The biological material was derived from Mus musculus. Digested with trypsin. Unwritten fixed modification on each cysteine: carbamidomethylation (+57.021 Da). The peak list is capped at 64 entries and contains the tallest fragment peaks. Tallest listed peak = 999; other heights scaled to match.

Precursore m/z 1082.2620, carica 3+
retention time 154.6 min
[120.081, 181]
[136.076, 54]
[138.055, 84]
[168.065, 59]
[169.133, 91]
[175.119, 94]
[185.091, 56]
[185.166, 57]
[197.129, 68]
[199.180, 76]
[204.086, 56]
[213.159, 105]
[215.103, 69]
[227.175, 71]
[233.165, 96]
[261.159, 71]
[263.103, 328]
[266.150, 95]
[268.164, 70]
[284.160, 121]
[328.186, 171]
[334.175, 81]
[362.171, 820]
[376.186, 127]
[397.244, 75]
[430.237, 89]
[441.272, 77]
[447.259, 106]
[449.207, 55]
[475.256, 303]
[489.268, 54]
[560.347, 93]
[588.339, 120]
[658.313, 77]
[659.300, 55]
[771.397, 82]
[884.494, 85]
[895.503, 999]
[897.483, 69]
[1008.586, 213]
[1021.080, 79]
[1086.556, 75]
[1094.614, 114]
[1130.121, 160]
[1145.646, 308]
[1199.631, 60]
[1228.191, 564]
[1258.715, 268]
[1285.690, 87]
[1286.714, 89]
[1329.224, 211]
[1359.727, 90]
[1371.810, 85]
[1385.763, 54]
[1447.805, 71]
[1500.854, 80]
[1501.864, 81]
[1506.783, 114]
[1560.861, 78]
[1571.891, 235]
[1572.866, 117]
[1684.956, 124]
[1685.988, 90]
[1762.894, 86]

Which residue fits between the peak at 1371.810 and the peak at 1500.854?
Gap: 129.044 | Match: glutamate (E) | Residue mass: 129.043

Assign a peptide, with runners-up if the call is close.
FDVLLSDPVAFGGELIAELLHIPFLYSLR
Estimated confidence: 0.99
Competing matches: none close

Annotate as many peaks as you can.
  120.081 imm. F
  136.076 imm. Y
  169.133 internal-PV-CO
  175.119 y1
  185.166 internal-VL-CO
  197.129 internal-PV
  199.180 internal-LL-CO
  213.159 internal-VL
  215.103 internal-DV
  227.175 internal-LL
  233.165 internal-FL-CO
  261.159 internal-FL
  263.103 b2
  268.164 internal-PVA
  328.186 internal-DVL
  334.175 a3
  362.171 b3
  441.272 internal-DVLL
  447.259 a4
  475.256 b4
  560.347 a5
  588.339 b5
  895.503 y7
  1008.586 y8
  1021.080 y18²⁺
  1094.614 y19²⁺
  1130.121 y20²⁺
  1145.646 y9
  1228.191 y22²⁺
  1285.690 y23²⁺
  1329.224 y24²⁺
  1371.810 y11
  1385.763 y25²⁺
  1500.854 y12
  1501.864 y12 isotope
  1571.891 y13

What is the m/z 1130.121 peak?
m/z 1130.121 corresponds to y20²⁺, i.e. the last 20 residues (AFGGELIAELLHIPFLYSLR), charge 2+.